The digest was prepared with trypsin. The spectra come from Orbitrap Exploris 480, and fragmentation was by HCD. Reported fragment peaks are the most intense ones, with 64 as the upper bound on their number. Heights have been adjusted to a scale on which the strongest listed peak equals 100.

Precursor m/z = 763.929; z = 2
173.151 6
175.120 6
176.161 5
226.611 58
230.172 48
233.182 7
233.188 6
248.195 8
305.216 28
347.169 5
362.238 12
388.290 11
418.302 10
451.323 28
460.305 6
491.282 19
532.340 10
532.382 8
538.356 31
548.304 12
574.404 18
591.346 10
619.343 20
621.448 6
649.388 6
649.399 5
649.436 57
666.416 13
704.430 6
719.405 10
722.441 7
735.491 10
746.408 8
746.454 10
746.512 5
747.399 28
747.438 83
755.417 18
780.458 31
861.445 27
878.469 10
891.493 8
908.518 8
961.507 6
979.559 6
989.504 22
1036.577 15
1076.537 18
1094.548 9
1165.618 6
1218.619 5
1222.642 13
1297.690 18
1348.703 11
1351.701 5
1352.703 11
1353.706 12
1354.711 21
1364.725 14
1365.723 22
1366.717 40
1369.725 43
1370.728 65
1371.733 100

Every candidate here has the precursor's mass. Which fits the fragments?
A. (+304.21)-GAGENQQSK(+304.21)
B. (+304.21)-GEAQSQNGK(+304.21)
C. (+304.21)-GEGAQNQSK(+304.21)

C, i.e. (+304.21)-GEGAQNQSK(+304.21).

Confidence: 0.99
Fragment matches:
780.458	y4
538.356	y2
747.399	b5
305.216	tag ion
451.323	y1
861.445	b6
989.504	b7
619.343	b4
491.282	b2
1076.537	b8
755.417	prec-NH3++
1036.577	y7
666.416	y3
548.304	b3
362.238	b1
591.346	a4
719.405	a5
908.518	y5
891.493	y5-NH3
1165.618	y8
961.507	a7
649.388	y3-NH3
979.559	y6